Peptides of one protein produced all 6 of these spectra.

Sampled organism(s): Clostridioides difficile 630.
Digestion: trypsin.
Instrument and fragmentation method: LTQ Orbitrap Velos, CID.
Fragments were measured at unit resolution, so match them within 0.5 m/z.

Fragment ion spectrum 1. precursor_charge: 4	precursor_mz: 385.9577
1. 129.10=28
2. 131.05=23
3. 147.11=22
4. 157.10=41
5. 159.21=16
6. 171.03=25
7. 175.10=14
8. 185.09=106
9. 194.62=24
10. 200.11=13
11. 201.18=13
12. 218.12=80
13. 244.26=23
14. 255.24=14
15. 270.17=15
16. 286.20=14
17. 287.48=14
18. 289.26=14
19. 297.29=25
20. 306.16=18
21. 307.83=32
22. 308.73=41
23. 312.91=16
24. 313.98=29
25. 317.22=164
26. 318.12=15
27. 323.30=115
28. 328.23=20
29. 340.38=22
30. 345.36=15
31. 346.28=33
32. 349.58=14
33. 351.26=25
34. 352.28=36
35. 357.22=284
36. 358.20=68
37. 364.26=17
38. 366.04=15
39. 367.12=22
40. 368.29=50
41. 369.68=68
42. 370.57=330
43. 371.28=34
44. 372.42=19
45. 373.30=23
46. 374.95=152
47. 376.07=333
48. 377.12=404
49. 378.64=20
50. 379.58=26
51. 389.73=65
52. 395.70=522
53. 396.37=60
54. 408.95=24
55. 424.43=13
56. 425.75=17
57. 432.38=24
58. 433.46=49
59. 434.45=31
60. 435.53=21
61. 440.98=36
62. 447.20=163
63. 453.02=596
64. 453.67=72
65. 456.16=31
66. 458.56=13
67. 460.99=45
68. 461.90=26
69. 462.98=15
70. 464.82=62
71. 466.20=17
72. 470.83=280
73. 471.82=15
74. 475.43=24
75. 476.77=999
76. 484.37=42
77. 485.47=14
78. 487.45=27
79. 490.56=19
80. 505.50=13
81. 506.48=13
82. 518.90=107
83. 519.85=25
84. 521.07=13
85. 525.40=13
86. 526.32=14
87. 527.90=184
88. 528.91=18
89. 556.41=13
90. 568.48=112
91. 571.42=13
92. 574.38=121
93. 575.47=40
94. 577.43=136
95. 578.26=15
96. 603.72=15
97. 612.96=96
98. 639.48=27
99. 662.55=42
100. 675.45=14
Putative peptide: LAGDDRHTTSVAVAK
Certainty: very strong
Ion assignments:
| m/z | ion |
|---|---|
| 129.10 | y1-H2O |
| 147.11 | y1 |
| 157.10 | a2 |
| 185.09 | b2 |
| 218.12 | y2 |
| 317.22 | y3 |
| 323.30 | b9 3+ |
| 357.22 | b4 |
| 358.20 | b4 isotope |
| 395.70 | y11 3+ |
| 453.02 | y13 3+ |
| 476.77 | y14 3+ |
| 518.90 | b10-H2O 2+ |
| 527.90 | b10 2+ |
| 568.48 | b11-H2O 2+ |
| 574.38 | y6 |
| 575.47 | y6 isotope |
| 577.43 | b11 2+ |
| 612.96 | b12 2+ |

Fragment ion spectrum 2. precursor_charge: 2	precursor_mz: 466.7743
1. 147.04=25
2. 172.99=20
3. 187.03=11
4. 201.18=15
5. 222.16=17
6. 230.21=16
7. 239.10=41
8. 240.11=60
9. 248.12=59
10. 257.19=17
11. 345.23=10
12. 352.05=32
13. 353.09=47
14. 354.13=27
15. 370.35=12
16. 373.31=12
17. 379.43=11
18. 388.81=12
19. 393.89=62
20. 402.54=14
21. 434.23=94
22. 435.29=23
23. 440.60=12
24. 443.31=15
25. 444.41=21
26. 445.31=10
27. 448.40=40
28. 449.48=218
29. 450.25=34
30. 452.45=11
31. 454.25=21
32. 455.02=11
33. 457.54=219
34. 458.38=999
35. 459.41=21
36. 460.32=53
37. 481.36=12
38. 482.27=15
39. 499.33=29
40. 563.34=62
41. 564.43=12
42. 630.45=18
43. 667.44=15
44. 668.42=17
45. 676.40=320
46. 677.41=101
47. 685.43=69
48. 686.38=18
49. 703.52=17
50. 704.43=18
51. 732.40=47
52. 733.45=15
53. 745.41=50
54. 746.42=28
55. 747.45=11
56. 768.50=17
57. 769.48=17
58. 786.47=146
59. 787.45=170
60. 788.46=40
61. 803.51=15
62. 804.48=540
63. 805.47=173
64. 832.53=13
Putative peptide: KQLESVTK
Certainty: very strong
Ion assignments:
| m/z | ion |
|---|---|
| 147.04 | y1 |
| 239.10 | b2-H2O |
| 240.11 | b2-NH3 |
| 248.12 | y2 |
| 434.23 | y4 |
| 435.29 | y4 isotope |
| 457.54 | prec-H2O 2+ |
| 499.33 | b4 |
| 563.34 | y5 |
| 564.43 | y5 isotope |
| 676.40 | y6 |
| 677.41 | y6 isotope |
| 685.43 | b6 |
| 686.38 | b6 isotope |
| 786.47 | b7 |
| 787.45 | y7-NH3 |
| 788.46 | y7-NH3 isotope |
| 804.48 | y7 |
| 805.47 | y7 isotope |

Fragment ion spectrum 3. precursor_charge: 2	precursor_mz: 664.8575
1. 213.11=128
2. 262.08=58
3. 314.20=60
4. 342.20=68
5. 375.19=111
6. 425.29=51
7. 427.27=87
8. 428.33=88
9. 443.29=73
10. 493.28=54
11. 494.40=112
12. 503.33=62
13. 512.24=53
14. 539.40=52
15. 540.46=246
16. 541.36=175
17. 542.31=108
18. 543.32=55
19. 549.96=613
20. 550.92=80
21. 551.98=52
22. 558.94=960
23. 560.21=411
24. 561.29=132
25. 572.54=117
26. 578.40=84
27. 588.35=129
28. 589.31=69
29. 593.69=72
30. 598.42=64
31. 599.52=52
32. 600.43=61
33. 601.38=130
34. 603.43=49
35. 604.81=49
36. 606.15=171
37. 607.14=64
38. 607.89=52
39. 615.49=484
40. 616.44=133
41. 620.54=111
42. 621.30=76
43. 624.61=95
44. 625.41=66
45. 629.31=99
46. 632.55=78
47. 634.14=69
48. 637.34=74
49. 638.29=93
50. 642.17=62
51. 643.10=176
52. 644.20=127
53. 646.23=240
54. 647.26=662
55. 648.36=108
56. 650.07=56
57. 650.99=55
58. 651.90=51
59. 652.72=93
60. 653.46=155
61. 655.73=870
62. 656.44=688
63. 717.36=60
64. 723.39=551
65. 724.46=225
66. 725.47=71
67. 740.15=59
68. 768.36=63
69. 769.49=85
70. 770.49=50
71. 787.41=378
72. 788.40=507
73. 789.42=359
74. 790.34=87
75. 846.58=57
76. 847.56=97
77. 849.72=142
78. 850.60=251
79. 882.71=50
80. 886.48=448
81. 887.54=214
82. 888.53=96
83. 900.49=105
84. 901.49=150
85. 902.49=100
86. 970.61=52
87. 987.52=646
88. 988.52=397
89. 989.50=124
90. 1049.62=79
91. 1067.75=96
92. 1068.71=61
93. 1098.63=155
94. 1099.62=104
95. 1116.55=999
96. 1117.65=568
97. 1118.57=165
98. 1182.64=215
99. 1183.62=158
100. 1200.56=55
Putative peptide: VIETYYGKLDK
Certainty: very strong
Ion assignments:
| m/z | ion |
|---|---|
| 213.11 | b2 |
| 262.08 | y2 |
| 314.20 | a3 |
| 342.20 | b3 |
| 375.19 | y3 |
| 425.29 | b4-H2O |
| 443.29 | b4 |
| 494.40 | y8 2+ |
| 503.33 | y4 |
| 558.94 | y9 2+ |
| 560.21 | y5 |
| 561.29 | y5 isotope |
| 588.35 | b5-H2O |
| 615.49 | y10 2+ |
| 655.73 | prec-H2O 2+ |
| 723.39 | y6 |
| 724.46 | y6 isotope |
| 769.49 | b6 |
| 770.49 | b6 isotope |
| 886.48 | y7 |
| 887.54 | y7 isotope |
| 987.52 | y8 |
| 988.52 | y8 isotope |
| 1049.62 | b9-H2O |
| 1116.55 | y9 |
| 1117.65 | y9 isotope |
| 1182.64 | b10 |
| 1183.62 | b10 isotope |

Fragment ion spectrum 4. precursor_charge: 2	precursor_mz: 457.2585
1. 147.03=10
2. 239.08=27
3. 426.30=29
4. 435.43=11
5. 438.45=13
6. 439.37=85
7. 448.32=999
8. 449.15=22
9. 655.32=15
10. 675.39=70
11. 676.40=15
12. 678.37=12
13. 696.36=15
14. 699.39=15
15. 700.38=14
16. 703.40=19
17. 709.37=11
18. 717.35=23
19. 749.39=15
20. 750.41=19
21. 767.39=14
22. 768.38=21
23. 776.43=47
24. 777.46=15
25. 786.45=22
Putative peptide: HTTSVAVAK
Certainty: very strong
Ion assignments:
| m/z | ion |
|---|---|
| 239.08 | b2 |
| 448.32 | prec-H2O 2+ |
| 675.39 | y7 |
| 676.40 | y7 isotope |
| 678.37 | b7-H2O |
| 696.36 | b7 |
| 749.39 | b8-H2O |
| 767.39 | b8 |
| 776.43 | y8 |
| 777.46 | y8 isotope |

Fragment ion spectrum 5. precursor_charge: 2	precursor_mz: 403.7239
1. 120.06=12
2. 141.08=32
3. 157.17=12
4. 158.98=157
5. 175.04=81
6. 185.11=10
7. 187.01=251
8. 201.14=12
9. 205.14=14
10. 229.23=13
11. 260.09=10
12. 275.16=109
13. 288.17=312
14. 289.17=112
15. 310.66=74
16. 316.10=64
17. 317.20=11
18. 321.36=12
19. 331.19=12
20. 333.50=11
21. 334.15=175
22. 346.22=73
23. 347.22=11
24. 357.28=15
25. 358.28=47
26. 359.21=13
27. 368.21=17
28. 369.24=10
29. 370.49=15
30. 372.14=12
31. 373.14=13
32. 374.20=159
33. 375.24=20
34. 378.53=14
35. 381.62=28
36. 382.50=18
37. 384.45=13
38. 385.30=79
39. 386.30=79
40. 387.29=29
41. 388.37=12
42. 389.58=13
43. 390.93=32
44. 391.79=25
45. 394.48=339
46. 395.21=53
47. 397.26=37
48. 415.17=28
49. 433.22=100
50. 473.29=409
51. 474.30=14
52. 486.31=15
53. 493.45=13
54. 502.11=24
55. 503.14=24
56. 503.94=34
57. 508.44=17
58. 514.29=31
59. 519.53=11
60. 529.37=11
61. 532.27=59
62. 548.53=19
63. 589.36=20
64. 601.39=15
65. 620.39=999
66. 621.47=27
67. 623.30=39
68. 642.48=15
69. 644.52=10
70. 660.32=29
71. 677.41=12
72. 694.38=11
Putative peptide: DAFVVGAK
Certainty: very strong
Ion assignments:
| m/z | ion |
|---|---|
| 158.98 | a2 |
| 187.01 | b2 |
| 275.16 | y3 |
| 310.66 | y6 2+ |
| 316.10 | b3-H2O |
| 334.15 | b3 |
| 346.22 | y7 2+ |
| 374.20 | y4 |
| 375.24 | y4 isotope |
| 394.48 | prec-H2O 2+ |
| 415.17 | b4-H2O |
| 433.22 | b4 |
| 473.29 | y5 |
| 474.30 | y5 isotope |
| 514.29 | b5-H2O |
| 532.27 | b5 |
| 620.39 | y6 |
| 621.47 | y6 isotope |
| 660.32 | b7 |

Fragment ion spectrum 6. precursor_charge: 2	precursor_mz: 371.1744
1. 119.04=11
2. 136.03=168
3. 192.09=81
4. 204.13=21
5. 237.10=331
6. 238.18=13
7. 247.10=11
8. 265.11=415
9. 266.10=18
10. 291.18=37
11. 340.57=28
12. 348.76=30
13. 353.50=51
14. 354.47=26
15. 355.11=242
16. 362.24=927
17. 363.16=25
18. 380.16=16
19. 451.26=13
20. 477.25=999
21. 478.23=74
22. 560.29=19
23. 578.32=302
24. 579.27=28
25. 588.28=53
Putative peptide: YTDASGK
Certainty: very strong
Ion assignments:
| m/z | ion |
|---|---|
| 204.13 | y2 |
| 237.10 | a2 |
| 247.10 | b2-H2O |
| 265.11 | b2 |
| 291.18 | y3 |
| 380.16 | b3 |
| 451.26 | b4 |
| 477.25 | y5 |
| 478.23 | y5 isotope |
| 560.29 | y6-H2O |
| 578.32 | y6 |
| 579.27 | y6 isotope |

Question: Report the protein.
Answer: Cell wall binding protein cwp2 (cwp2, Q183M5).

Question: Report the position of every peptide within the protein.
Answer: YTDASGK (290-296), KQLESVTK (416-423), LAGDDRHTTSVAVAK (428-442), HTTSVAVAK (434-442), DAFVVGAK (449-456), VIETYYGKLDK (537-547).

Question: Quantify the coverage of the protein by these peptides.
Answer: 49 of its 623 residues (8%).